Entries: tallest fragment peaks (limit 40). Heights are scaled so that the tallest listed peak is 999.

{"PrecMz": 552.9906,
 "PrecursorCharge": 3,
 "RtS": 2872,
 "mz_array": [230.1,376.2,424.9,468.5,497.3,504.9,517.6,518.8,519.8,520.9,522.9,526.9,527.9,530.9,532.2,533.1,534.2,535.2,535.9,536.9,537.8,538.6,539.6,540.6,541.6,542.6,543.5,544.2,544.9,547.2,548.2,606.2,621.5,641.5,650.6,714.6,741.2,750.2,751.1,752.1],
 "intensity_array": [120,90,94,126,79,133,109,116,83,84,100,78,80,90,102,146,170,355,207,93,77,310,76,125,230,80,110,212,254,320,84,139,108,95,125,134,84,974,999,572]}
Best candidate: (+229.16)-K(+229.16)TC(+57.02)STSSAK(+229.16)
Probability: 99%
Not ruled out: n/a
Mods: a TMT 6/10/11-plex tag on the N-terminus, a TMT 6/10/11-plex tag on K1, carbamidomethylation on C3 and a TMT 6/10/11-plex tag on K9
Error: +0.9 ppm
Bond coverage: 6 of 8
From protein: Arf-GAP with SH3 domain, ANK repeat and PH domain-containing protein 1 (ASAP1, Q9ULH1)
Position in protein: 555-563
Neutral mass: 1655.950 Da
Order not shown by the fragments: K1-C3
Ions assigned:
376.2	y(1)
424.9	b(3)++
468.5	b(4)++
518.8	b(5)++
526.9	y(8)-H2O++
534.2	y(3)
547.2	precursor-H2O+++
606.2	b(7)++
621.5	y(4)
641.5	b(8)++

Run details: Sampled organism(s): Homo sapiens. Reduction with DTT, chloroacetamide alkylation, trypsin digestion, C18 desalting, TMT10plex labeling, pooled, high-pH reversed-phase fractionation into 8 fractions; nano-LC C18 50 cm, Orbitrap Fusion, multinotch SPS-MS3 quantitation. The proteins were cleaved with trypsin. Peptides were fragmented with CID and the spectra were recorded on Orbitrap Fusion. Fragment masses are of low resolution, good to about 0.5 m/z.